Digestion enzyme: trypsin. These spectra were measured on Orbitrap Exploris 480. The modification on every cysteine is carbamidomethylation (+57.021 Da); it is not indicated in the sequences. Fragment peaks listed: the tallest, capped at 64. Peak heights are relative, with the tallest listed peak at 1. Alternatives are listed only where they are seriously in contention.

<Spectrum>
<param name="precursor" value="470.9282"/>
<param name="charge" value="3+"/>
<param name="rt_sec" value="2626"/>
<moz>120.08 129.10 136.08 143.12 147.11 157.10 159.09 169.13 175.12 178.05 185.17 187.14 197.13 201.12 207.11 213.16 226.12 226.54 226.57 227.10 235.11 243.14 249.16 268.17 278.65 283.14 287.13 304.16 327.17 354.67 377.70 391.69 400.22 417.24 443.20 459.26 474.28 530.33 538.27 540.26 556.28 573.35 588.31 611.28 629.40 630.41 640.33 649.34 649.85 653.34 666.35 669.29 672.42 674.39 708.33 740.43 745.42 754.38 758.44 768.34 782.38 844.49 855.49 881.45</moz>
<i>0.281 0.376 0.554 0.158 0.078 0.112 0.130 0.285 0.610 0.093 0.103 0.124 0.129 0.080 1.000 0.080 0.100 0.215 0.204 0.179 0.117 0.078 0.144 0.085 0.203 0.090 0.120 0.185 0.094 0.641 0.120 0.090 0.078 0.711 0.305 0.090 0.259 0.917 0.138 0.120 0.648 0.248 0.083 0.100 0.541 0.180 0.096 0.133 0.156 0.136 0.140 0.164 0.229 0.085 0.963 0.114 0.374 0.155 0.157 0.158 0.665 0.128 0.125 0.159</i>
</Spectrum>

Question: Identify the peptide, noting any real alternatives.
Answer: IGRNDPEVILER [confident, 99%]

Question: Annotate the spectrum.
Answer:
* 175.12 = y1
* 304.16 = y2
* 417.24 = y3
* 530.33 = y4
* 629.40 = y5
* 758.44 = y6
* 855.49 = y7
* 649.34 = y11++
* 556.28 = b5
* 278.65 = b5++
* 653.34 = b6
* 327.17 = b6++
* 782.38 = b7
* 391.69 = b7++
* 881.45 = b8
* 287.13 = y2-NH3
* 400.22 = y3-NH3
* 740.43 = y6-H2O
* 640.33 = y11-H2O++
* 538.27 = b5-H2O
* 143.12 = a2
* 754.38 = a7
* 443.20 = internal GRND
* 649.85 = y11++ iso1

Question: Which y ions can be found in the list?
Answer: y1, y2, y3, y4, y5, y6, y7 and y11.

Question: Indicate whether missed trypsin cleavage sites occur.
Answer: It contains 1, located after R3.

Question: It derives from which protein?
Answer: Probable tRNA sulfurtransferase (thiI, A0ABX5QPP9), residues 50 to 61.